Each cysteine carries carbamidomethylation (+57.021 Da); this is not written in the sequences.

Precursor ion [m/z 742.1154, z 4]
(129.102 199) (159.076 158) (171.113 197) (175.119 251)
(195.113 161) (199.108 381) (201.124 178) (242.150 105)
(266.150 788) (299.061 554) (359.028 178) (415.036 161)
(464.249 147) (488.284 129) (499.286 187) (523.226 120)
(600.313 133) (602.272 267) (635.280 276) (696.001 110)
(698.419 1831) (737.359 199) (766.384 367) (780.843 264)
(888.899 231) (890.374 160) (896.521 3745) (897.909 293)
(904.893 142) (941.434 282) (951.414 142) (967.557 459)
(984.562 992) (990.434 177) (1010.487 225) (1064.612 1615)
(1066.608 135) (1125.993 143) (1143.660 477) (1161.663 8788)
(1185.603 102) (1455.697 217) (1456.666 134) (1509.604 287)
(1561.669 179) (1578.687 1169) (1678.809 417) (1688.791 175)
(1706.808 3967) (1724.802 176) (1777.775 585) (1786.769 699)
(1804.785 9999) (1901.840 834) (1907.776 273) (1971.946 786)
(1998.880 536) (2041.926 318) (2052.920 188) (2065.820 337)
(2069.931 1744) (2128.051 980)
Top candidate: SATRPSPSPERSS[+79.9663]TGPEPPAPTPLLAER 0.35; or SATRPSPSPERS[+79.9663]STGPEPPAPTPLLAER 0.25; or SATRPSPS[+79.9663]PERSSTGPEPPAPTPLLAER 0.15; or SATRPSPSPERSST[+79.9663]GPEPPAPTPLLAER 0.10
Source protein: Serine/arginine repetitive matrix protein 2 (SRRM2, Q9UQ35) | Organism: Homo sapiens | Measured neutral mass: 2964.432 Da
Fragment matches under the best match:
1804.79 b17
1161.66 y11
1706.81 b17-H3PO4
896.52 y8
698.42 y6
2069.93 b20
1064.61 y10
1578.69 b15
1901.84 b18
266.15 int. PPA
1971.95 b20-H3PO4
1786.77 b17-H2O
1998.88 b19
1143.66 y11-H2O
967.56 y9
199.11 int. PT
766.38 b8-H2O
2041.93 a20
602.27 b17 3+
780.84 b15-H2O 2+
175.12 y1
1010.49 b10
171.11 int. PT-CO
2052.92 b20-NH3
1561.67 b15-NH3
195.11 int. PP
159.08 b2
464.25 int. PPAPT
951.41 b18 2+
600.31 b6
488.28 y4

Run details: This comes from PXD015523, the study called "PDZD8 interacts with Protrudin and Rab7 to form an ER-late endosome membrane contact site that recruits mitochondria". Sample from Homo sapiens. The sample: strain: HCT116; material: cells; treatment: DSP crosslinking; extract: immunoprecipitation, on-bead tryptic digest. Proteolytic enzyme: trypsin. What were the spectra measured on? Q Exactive Plus. Peaks come from MaxQuant's processed lists, in which most multiply charged fragments are given as 1+.